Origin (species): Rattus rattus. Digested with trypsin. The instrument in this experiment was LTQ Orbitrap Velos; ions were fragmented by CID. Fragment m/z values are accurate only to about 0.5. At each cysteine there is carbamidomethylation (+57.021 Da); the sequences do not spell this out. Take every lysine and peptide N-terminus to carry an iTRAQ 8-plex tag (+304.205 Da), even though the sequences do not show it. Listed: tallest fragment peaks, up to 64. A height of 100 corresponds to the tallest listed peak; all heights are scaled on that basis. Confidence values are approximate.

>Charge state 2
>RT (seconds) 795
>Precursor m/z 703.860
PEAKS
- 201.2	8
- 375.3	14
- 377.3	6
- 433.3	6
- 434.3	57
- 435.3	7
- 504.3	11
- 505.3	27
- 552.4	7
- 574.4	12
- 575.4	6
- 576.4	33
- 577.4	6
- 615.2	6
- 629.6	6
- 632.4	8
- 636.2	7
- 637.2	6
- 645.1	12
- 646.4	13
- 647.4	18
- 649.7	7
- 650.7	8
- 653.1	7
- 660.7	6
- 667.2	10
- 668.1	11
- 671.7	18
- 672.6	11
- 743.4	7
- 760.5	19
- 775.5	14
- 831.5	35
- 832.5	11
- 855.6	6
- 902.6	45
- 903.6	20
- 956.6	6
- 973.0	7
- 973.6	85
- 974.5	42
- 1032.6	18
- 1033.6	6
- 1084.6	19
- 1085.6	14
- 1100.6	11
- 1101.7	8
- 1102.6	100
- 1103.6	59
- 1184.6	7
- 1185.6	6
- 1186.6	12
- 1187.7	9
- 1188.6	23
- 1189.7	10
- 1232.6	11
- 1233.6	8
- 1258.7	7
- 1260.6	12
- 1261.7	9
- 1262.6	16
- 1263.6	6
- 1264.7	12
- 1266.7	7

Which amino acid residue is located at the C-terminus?
Arginine [R].

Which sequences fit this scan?
EAAAQQEAER
Confidence in the match: 0.99

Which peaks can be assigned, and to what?
y3 = 375.3 | y4 = 504.3 | y5 = 632.4 | y6 = 760.5 | y7 = 831.5 | y8 = 902.6 | y9 = 973.6 | b1 = 434.3 | b2 = 505.3 | b3 = 576.4 | b4 = 647.4 | b5 = 775.5 | b7 = 1032.6 | b9 = 1232.6 | y6-17 = 743.4 | y9-17 = 956.6 | b1 13C = 435.3 | b3 13C = 577.4 | y7 13C = 832.5 | y9 13C = 974.5 | b7 13C = 1033.6 | b9 13C = 1233.6

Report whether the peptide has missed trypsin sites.
Missed sites: 0.

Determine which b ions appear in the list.
b1, b2, b3, b4, b5, b7 and b9.

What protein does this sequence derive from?
TBC1 domain family member 20 (Tbc1d20, F7EVY6, Rattus norvegicus), residues 309 to 318.